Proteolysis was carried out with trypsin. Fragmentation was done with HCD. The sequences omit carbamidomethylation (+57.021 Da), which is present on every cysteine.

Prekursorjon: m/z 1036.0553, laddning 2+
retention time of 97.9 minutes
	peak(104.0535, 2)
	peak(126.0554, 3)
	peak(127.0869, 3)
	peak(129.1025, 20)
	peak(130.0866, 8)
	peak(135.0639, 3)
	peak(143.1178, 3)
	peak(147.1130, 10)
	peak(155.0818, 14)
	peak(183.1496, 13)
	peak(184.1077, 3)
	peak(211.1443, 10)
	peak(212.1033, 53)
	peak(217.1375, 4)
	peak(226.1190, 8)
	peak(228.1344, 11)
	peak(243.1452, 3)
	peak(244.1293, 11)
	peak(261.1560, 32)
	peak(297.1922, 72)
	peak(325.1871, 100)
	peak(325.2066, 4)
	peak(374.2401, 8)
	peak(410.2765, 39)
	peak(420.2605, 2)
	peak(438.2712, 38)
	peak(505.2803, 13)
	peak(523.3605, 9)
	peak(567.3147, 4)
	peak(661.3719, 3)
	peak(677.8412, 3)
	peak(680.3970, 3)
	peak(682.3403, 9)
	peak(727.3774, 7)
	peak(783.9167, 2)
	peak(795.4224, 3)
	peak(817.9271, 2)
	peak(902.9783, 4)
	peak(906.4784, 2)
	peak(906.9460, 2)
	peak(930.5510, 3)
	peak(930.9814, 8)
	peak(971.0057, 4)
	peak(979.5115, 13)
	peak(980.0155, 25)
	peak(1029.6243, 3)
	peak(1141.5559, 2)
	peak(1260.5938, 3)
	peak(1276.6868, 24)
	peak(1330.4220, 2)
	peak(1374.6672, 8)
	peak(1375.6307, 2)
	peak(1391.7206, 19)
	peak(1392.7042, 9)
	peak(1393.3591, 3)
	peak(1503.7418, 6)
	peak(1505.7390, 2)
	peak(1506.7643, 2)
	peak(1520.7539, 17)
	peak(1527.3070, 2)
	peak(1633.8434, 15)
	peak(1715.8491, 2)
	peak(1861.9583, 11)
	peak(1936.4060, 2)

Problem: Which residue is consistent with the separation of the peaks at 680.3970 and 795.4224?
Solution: Between the peaks lies a gap of 115.0254, matching aspartate (D), for which the residue mass is 115.0269.

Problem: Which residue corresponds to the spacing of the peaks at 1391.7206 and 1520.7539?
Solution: With a residue mass of 129.0426, glutamate (E) matches the gap of 129.0333.

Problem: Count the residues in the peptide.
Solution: 19 residues.

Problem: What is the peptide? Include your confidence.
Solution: IPGGIIEDSCVLRGVMINK (prob. 99%)

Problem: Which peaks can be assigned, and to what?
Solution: M immonium at 104.0535, internal-PG-CO at 127.0869, y1-H2O at 129.1025, y1-NH3 at 130.0866, y1 at 147.1130, internal-PG at 155.0818, a2 at 183.1496, b2 at 211.1443, internal-PGG at 212.1033, internal-IN at 228.1344, y2-H2O at 243.1452, y2-NH3 at 244.1293, y2 at 261.1560, a4 at 297.1922, b4 at 325.1871, y3 at 374.2401, a5 at 410.2765, b5-H2O at 420.2605, b5 at 438.2712, y4 at 505.2803, internal-PGGIIE at 567.3147, y6 at 661.3719, b7 at 680.3970, b15 2+ at 783.9167, b8 at 795.4224, y8 at 930.5510, y17 2+ at 930.9814, y18-NH3 2+ at 971.0057, y18 2+ at 979.5115, y18 2+ isotope at 980.0155, y9 at 1029.6243, b11 at 1141.5559, y11 at 1276.6868, y12 at 1391.7206, y13-NH3 at 1503.7418, y13 at 1520.7539, y14 at 1633.8434

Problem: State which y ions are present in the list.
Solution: y1, y2, y3, y4, y6, y8, y9, y11, y12, y13, y14, y17 and y18.